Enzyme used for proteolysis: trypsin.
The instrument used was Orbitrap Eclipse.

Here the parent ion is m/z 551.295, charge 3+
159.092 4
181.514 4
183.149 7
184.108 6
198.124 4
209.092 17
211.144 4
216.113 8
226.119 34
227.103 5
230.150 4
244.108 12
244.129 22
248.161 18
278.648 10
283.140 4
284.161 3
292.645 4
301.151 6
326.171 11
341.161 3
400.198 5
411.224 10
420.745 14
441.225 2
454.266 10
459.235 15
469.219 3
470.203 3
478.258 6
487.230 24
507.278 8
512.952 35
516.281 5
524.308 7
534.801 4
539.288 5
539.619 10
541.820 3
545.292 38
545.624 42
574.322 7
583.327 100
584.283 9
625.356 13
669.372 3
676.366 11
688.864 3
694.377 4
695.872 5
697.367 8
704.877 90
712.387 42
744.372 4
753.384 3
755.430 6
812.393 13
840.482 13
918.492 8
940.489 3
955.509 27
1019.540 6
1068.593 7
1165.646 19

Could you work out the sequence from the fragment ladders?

Precursor (3+) at m/z 551.295: neutral mass 1650.863 Da.

y series, read from the C-terminus, beginning at water plus a proton (19.018):
y2 248.161: +229.143 = a gap, perhaps K + T
y3 411.224: +163.063 = Y
y4 524.308: +113.084 = L/I
y5 625.356: +101.048 = T
y6 712.387: +87.031 = S
y7 840.482: +128.095 = K
y8 955.509: +115.027 = D
y9 1068.593: +113.084 = L/I
y10 1165.646: +97.053 = P
Going from the last y ion to the whole peptide (MH+): 486.22 = a gap, not read here

Series: b; read from: N-terminus; start: a proton (1.007):
b2 244.129: +243.122 = a gap, perhaps D + K, or R + S
b3 301.151: +57.022 = G
b4 487.230: +186.079 = W
b5 584.283: +97.053 = P
b6 697.367: +113.084 = L/I
b7 812.393: +115.026 = D
b8 940.489: +128.096 = K

Sequence with mass gaps: <243.122>GWPLDKSTLY<229.143>. Each L may be isoleucine.

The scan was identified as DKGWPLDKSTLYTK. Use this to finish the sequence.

243.122 = DK (calculated 243.122)
229.143 = TK (calculated 229.143)
Total: 1650.862 Da calculated, 1650.863 Da from the precursor.

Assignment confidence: confident, 99%
Fragment assignments:
immonium W 159.092
int PL-28 183.149
int PL 211.144
int GW-28 216.113
b2-18 226.119
b2-17 227.103
y2-18 230.150
int GW 244.108
b2 244.129
y2 248.161
b3-18 283.140
b5(2+) 292.645
b3 301.151
int PLD 326.171
int GWP 341.161
y3 411.224
y7(2+) 420.745
int PLDK 454.266
a4 459.235
b4-18 469.219
b4-17 470.203
y8(2+) 478.258
b4 487.230
y4-17 507.278
y13(3+) 512.952
y4 524.308
y9(2+) 534.801
precursor-18(3+) 545.292
precursor-17(3+) 545.624
y10-18(2+) 574.322
y10(2+) 583.327
b5 584.283
y5 625.356
a6 669.372
y11(2+) 676.366
y6-18 694.377
y12-18(2+) 695.872
b6 697.367
y12(2+) 704.877
y6 712.387
b13(2+) 753.384
b7 812.393
y7 840.482
b8 940.489
y8 955.509
y9 1068.593
y10 1165.646